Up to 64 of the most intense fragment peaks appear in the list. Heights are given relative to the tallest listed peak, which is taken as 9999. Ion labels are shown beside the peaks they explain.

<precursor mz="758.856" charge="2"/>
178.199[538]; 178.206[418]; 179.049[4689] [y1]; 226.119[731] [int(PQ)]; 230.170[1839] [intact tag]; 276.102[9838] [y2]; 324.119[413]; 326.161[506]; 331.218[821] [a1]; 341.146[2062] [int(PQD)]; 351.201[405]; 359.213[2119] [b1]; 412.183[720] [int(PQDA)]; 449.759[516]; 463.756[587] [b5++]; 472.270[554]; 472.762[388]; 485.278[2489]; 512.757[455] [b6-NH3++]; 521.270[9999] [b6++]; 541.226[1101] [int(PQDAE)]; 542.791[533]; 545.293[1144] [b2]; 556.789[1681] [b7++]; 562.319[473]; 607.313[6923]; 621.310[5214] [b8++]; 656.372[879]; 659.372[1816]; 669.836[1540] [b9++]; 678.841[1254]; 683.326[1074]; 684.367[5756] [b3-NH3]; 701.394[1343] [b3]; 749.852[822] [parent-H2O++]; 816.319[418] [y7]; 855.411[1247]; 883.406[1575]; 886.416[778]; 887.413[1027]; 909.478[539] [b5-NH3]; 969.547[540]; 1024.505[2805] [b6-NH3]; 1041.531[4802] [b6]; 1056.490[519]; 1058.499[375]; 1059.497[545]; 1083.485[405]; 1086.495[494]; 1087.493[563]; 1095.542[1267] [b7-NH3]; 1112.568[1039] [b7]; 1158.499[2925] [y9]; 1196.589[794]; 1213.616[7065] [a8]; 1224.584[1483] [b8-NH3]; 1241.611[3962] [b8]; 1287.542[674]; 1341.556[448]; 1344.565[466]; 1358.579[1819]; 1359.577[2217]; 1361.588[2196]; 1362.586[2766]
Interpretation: [TMT6plex]-EWRPQDAEPC[Carbamidomethyl]
Conf.: firm
Calculated monoisotopic mass: 1515.6979 Da | Bonds covered: 8 of 9 | Species: Mus musculus | Peptide ends: one end was not made by the enzyme

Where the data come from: Taxon: Mus musculus. Protease used: trypsin. Note that the data were acquired on Orbitrap Fusion Lumos with HCD fragmentation.